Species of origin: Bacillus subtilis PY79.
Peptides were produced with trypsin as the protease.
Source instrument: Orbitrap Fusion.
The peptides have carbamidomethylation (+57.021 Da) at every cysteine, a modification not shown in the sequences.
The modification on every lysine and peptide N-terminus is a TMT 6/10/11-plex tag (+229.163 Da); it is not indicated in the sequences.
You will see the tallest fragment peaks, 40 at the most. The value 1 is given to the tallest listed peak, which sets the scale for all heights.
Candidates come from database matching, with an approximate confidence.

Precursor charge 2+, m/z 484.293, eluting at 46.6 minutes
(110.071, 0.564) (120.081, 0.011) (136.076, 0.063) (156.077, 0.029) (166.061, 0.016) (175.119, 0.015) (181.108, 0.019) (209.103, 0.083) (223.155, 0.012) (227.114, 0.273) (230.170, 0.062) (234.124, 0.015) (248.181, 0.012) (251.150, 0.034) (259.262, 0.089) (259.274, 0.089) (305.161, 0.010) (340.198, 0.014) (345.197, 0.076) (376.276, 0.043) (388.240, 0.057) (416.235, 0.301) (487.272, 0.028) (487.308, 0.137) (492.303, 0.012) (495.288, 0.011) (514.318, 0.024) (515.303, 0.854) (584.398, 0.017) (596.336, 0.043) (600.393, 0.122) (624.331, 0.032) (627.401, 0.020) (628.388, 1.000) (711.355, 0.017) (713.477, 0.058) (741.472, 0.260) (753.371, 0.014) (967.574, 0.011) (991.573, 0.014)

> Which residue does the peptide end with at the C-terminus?
A, that is, alanine.

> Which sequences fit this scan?
DAVLLHA (confidence 0.95)

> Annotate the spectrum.
y2 227.114 | y3 340.198 | b1 345.197 | b2 416.235 | b3 515.303 | b4 628.388 | b5 741.472 | y2-H2O 209.103 | a2 388.240 | a3 487.308 | a4 600.393 | a5 713.477 | precursor 967.574 | internal LH-CO 223.155 | internal LH 251.150 | immonium H 110.071 | intact tag 230.170

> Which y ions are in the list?
y2 and y3.

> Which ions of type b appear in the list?
b1, b2, b3, b4 and b5.